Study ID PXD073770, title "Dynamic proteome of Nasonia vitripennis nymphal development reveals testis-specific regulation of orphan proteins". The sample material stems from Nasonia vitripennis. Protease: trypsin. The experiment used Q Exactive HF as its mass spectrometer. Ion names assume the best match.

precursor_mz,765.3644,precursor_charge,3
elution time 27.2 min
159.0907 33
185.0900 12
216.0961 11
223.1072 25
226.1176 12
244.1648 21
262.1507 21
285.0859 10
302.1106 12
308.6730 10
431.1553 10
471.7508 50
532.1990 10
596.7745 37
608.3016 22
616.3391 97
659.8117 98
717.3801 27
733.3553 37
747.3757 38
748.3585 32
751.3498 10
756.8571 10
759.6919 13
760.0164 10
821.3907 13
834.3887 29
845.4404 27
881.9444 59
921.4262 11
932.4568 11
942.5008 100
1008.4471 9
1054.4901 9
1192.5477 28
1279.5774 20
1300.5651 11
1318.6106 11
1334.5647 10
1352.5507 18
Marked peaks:
* 616.3391 = y6+
* 308.6730 = y6++
* 717.3801 = y7+ +T
* 845.4404 = y9+ +GA
* 942.5008 = y10+ +P
* 471.7508 = y10++
* 881.9444 = y19++
* 932.4568 = y20++ +T
* 1054.4901 = y22++ +DE
* 302.1106 = b2+ +WD
* 431.1553 = b3+ +E
* 532.1990 = b4+ +T
* 1008.4471 = b9+
* 1334.5647 = b13-H2O+
* 759.6919 = precursor-NH3+++
* 226.1176 = PGA internal
* 159.0907 = immonium W
Sequences that fit:
#1 WDETPGHGKGGETPGATPGVSTR (confidence 90%)
Formula: C97H148N30O35
Error: -0.4 ppm
Matched intensity: 48%
Backbone bonds with an ion: 9 of 22
Residues whose order the peaks leave open: P5-K9, G10-T13, G15-A16, P18-R23